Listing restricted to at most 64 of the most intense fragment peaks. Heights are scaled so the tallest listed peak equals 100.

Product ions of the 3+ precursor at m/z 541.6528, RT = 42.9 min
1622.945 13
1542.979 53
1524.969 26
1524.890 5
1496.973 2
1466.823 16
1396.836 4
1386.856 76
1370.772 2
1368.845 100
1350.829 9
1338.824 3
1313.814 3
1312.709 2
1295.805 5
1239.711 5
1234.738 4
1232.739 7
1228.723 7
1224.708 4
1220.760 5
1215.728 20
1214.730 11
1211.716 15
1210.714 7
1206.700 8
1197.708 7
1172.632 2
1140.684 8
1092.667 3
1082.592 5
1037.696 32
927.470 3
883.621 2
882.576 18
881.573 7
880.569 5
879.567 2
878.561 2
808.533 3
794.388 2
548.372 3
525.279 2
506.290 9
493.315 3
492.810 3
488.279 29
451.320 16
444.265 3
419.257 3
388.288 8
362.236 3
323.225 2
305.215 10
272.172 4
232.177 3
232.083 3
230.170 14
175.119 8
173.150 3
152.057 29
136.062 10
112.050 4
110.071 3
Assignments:
ion	m/z
y1 +K(+304.21)	451.320
y2 +K(+304.21)	883.621
y4 +PG	1037.696
b1 +(+304.21)-G	362.236
b2 +G	419.257
b6	1172.632
b3-H3PO4	488.279
prec	1622.945
tag ion	305.215
Peptide matches: {"(+304.21)-GGS(+79.97)PGK(+304.21)K(+304.21)": "90%"}
Modifications: a TMTpro tag on the N-terminus, phosphorylation on S3, a TMTpro tag on K6 and a TMTpro tag on K7
Molecular formula: C50[13C]21H123N12[15N]6O21P
Explained intensity: 16%
Bond coverage: 5 of 6
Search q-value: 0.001
Protein: Ras association (RalGDS/AF-6) and pleckstrin homology domains 1 (Raph1, F2Z3U3)
Protein positions: 968-974
Taxon: Mus musculus
Stretches of unproven order: P4-G5

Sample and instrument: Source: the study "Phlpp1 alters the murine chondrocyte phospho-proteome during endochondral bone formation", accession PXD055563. The specimen is from Mus musculus. Recorded for this sample: material: chondrocytes; extract: phosphopeptide enriched (Fe-NTA); fraction: 06. Digested with trypsin. Analysis was carried out on Orbitrap Fusion Lumos.